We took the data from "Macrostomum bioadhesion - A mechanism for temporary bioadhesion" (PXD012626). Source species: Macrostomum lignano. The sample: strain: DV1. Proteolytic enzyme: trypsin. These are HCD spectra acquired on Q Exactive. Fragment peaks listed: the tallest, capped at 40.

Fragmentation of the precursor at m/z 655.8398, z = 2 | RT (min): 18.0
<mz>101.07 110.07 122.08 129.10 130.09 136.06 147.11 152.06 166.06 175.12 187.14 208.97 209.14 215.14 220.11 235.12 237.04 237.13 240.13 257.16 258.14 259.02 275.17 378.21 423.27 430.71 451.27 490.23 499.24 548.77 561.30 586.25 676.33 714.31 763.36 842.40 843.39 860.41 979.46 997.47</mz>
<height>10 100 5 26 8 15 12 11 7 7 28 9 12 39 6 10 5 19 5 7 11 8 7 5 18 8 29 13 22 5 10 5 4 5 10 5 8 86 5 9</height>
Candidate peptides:
1. TLVHPSDASQQK	99%
Molecular formula: C55H91N17O20
Bond coverage: 8 of 11
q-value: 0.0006
Fragment ions: y1 147.11 | y2 275.17 | y5 561.30 | y6 676.33 | y7 763.36 | y8 860.41 | y8^2 430.71 | y9 997.47 | y9^2 499.24 | y10^2 548.77 | b2 215.14 | b4 451.27 | y1-18 129.10 | y1-17 130.09 | y2-18 257.16 | y2-17 258.14 | y8-18 842.40 | y8-17 843.39 | y9-18 979.46 | y9-18^2 490.23 | a2 187.14 | a4 423.27 | int. VH-28 209.14 | int. HP 235.12 | int. VH 237.13 | int. PSDASQ 586.25 | Q immonium 101.07 | H immonium 110.07